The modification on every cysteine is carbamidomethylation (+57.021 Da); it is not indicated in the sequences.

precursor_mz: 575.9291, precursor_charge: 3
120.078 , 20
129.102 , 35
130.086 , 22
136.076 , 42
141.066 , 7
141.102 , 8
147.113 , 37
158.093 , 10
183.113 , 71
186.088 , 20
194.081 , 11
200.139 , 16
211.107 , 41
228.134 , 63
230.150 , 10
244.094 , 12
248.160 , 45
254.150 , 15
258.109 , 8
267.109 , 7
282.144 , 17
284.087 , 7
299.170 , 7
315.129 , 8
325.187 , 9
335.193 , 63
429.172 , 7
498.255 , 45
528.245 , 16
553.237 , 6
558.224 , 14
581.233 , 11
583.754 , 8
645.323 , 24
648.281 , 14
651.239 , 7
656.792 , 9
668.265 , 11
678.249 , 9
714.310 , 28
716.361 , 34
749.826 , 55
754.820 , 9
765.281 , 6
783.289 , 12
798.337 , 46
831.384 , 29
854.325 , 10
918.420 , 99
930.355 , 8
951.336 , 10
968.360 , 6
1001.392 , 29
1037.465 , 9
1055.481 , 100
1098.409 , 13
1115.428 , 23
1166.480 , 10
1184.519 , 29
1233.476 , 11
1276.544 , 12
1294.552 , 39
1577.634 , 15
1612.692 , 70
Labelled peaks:
mz,ion
1055.481,y9
918.420,y8
1612.692,y14
228.134,b2
335.193,y3
749.826,y13 2+
798.337,y14-NH3 2+
248.160,y2
498.255,y4
136.076,Y immonium
211.107,b2-NH3
147.113,y1
129.102,y1-H2O
716.361,y6
831.384,y7
1184.519,y10
714.310,y12 2+
645.323,y5
130.086,y1-NH3
120.078,F immonium
186.088,internal NA
282.144,b3-NH3
528.245,y9 2+
200.139,a2
648.281,y11-NH3 2+
244.094,internal DQ
230.150,y2-H2O
158.093,internal NA-CO
656.792,y11 2+
1037.465,y9-H2O
583.754,y10-H2O 2+
315.129,internal ADQ
258.109,internal QE
267.109,internal EH
299.170,b3
429.172,internal NADQ
Leading candidate: LNADQEHSDAFYSTK [confident]
PTMs: none | Calculated monoisotopic mass: 1724.7642 Da | Error: +0.7 ppm | Backbone bonds with an ion: 14 of 14 | Taxon: Sordaria macrospora | Order not shown by the fragments: none

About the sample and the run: The specimen is from Sordaria macrospora. Sample details: strain: R19027 (wild type); genotype: wild type; genome: PRJNA391581; material: mycelium; time: 7 days; medium: BMM liquid medium; method: trypsin digestion, pH 8. The proteins underwent trypsin digestion.